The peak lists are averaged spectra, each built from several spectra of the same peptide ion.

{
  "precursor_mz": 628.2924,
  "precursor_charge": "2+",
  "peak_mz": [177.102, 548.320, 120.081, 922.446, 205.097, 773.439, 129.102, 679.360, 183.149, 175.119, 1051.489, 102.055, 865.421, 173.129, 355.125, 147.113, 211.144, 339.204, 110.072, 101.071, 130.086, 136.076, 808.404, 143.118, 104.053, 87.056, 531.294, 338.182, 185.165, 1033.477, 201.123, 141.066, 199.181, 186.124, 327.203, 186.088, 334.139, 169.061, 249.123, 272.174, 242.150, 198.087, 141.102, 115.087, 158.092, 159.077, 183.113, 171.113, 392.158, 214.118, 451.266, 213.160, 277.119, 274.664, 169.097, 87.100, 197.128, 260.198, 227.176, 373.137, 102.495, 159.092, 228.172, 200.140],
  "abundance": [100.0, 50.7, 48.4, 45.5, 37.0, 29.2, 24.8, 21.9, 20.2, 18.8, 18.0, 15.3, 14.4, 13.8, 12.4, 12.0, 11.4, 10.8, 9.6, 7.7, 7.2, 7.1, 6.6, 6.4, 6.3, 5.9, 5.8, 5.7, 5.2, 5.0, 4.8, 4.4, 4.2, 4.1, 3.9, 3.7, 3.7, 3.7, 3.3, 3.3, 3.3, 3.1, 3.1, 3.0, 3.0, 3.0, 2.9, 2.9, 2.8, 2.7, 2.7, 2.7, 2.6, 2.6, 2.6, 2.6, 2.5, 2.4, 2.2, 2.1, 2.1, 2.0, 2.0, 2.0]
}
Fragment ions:
immonium E 102.055
immonium M 104.053
immonium F 120.081
immonium Y 136.076
y1-NH3 158.092
y1 175.119
a2 177.102
internal PL-CO 183.149
b2 205.097
internal PL 211.144
internal FE-CO 249.123
internal FE 277.119
b3 334.139
y2 338.182
internal EGGQ[+0.9840] 373.137
y3 451.266
y4-NH3 531.294
y4 548.320
y5 679.360
y6 808.404
y7 865.421
y8 922.446
y9-H2O 1033.477
y9 1051.489
ID: GFEGGQ[+0.9840]MPLYR
Posterior probability: 99%
Not ruled out: n/a
Calculated mass: 1254.5703 Da
Bonds covered: 9 of 10
Source protein: Large ribosomal subunit protein uL15 (rplO, P02413)
Protein positions: 49-59
Species: Escherichia coli

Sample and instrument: Sampled organism(s): Escherichia coli. The peptide ions were fragmented by HCD.